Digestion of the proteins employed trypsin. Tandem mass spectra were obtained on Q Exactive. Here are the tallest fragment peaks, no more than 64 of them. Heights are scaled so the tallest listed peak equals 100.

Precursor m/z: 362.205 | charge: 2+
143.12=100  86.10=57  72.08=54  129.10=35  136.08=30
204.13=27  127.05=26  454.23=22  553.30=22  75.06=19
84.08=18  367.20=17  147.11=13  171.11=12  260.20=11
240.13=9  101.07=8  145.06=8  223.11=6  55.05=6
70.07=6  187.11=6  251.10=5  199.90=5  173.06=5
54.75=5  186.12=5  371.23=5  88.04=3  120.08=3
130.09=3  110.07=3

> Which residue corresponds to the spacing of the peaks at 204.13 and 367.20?
Between the peaks lies a gap of 163.07, matching tyrosine (Y), for which the residue mass is 163.06.

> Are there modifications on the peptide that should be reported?
No, nothing to report.

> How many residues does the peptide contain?
Peptide length = 7 residues.

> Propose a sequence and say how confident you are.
{"GIVSYGK": 0.99}

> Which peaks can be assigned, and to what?
Imm-V at 72.08, Imm-K-NH3 at 84.08, Imm-L/I at 86.10, y1-H2O at 129.10, y1-NH3 at 130.09, Imm-Y at 136.08, a2 at 143.12, y1 at 147.11, b2 at 171.11, y2-H2O at 186.12, y2-NH3 at 187.11, y2 at 204.13, int SY-CO at 223.11, int SY at 251.10, y3 at 367.20, y4 at 454.23, y5 at 553.30

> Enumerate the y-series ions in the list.
y1, y2, y3, y4 and y5.

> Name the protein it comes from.
Cathepsin G (CTSG, P08311), residues 213 to 219.

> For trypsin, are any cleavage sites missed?
None present.

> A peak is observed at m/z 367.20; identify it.
m/z 367.20, ion y3, the last 3 residues (YGK), charge 1+.